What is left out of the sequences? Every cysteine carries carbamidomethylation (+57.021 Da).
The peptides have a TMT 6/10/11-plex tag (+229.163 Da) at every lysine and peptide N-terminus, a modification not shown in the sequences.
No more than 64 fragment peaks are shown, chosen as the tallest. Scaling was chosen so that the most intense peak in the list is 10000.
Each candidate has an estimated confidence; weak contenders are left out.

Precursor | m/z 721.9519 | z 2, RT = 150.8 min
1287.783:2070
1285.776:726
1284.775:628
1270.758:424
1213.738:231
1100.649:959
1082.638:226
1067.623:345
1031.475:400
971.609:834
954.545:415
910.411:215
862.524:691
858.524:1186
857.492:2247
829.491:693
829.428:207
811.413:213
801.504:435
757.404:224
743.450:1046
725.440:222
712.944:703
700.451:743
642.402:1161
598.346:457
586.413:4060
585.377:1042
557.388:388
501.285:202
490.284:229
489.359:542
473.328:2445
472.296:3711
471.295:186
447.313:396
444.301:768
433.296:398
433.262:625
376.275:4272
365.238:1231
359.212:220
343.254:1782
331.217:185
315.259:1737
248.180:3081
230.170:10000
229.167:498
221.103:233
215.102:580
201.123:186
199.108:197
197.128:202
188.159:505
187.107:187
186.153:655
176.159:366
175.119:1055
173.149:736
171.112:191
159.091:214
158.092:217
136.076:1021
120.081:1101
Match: IELGTNPLK
P(correct): 60%
Could also be: LELGTNPLK, probability 35%
Leucine and isoleucine cannot be told apart here.
Peak annotations for the first candidate: 171.112 = int(LG) | 230.170 = intact tag | 315.259 = a1+ | 343.254 = b1+ | 376.275 = y1+ | 444.301 = a2+ | 472.296 = b2+ | 489.359 = y2+ | 557.388 = a3+ | 585.377 = b3+ | 586.413 = y3+ | 642.402 = b4+ | 700.451 = y4+ | 712.944 = prec-H2O++ | 725.440 = b5-H2O+ | 743.450 = b5+ | 801.504 = y5+ | 857.492 = b6+ | 858.524 = y6+ | 954.545 = b7+ | 971.609 = y7+ | 1067.623 = b8+ | 1082.638 = y8-H2O+ | 1100.649 = y8+

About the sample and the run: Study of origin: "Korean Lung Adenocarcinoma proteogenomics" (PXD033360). Sample from Homo sapiens. Sample conditions: material: lung tissue; clinical group: never-smoker lung adenocarcinoma without EGFR or ALK alteration; extract: tryptic peptides, high-pH reversed-phase fraction, global proteome; fraction: 14. The digest was prepared with trypsin. Setup: Q Exactive, HCD.